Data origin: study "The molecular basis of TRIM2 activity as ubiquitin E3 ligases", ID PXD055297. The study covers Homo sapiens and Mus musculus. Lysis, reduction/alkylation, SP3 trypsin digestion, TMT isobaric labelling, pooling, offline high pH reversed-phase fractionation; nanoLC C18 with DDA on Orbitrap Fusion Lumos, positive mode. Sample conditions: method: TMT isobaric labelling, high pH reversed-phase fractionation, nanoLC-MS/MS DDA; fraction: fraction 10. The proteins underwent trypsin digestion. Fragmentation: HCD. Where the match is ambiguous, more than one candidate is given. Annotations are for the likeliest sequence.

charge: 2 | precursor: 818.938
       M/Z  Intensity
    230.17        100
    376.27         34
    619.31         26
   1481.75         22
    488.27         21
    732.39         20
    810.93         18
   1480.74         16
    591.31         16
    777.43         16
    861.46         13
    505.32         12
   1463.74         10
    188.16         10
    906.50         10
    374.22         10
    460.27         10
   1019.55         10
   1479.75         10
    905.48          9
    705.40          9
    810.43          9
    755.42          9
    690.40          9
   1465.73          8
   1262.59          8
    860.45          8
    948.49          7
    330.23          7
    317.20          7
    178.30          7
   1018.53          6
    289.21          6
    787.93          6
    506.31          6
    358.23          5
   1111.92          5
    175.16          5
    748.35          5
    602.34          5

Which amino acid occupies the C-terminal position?
K = lysine.

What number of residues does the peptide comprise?
11 amino acid residues.

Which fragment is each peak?
376.27 = y1, 505.32 = y2, 690.40 = y4, 777.43 = y5, 905.48 = y6, 317.20 = b1, 374.22 = b2, 488.27 = b3, 619.31 = b4, 732.39 = b5, 860.45 = b6, 1018.53 = b8, 602.34 = y3-NH3, 289.21 = a1, 460.27 = a3, 591.31 = a4, 810.43 = precursor-NH3++, 230.17 = intact tag, 906.50 = y6 13C

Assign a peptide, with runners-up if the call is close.
[TMT6plex]-SGNMIQSANEK[TMT6plex]
Posterior probability: 99%
Could also be: none

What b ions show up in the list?
b1, b2, b3, b4, b5, b6 and b8.